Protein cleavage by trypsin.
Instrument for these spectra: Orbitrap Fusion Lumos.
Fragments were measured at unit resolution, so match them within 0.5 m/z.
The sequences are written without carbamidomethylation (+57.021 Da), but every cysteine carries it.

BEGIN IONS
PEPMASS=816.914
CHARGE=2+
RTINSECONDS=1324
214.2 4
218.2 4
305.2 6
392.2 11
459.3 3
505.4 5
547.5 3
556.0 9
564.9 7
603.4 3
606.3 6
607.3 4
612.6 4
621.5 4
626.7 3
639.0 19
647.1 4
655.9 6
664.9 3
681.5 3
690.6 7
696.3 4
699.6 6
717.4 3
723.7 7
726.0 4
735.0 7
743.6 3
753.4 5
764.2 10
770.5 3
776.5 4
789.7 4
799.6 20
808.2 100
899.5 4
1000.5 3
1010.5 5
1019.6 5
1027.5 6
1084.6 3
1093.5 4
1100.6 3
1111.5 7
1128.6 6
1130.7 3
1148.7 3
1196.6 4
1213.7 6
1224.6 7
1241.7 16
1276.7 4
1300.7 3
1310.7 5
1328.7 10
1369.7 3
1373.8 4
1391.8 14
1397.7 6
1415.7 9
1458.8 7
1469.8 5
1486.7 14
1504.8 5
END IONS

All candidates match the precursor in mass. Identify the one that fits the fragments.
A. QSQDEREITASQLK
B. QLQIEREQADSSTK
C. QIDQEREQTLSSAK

C

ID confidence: 99%
Ion assignments: 214.2: a2+, 218.2: y2+, 305.2: y3+, 392.2: y4+, 505.4: y5+, 556.0: b9-H2O++, 606.3: y6+, 639.0: y11++, 717.4: y7-NH3+, 753.4: b6-NH3+, 770.5: b6+, 808.2: p-H2O++, 899.5: b7+, 1010.5: b8-NH3+, 1019.6: y9+, 1027.5: b8+, 1100.6: a9+, 1111.5: b9-NH3+, 1128.6: b9+, 1130.7: y10-H2O+, 1148.7: y10+, 1213.7: a10+, 1224.6: b10-NH3+, 1241.7: b10+, 1276.7: y11+, 1300.7: a11+, 1310.7: b11-H2O+, 1328.7: b11+, 1373.8: y12-H2O+, 1391.8: y12+, 1397.7: b12-H2O+, 1415.7: b12+, 1458.8: a13+, 1469.8: b13-NH3+, 1486.7: b13+, 1504.8: y13+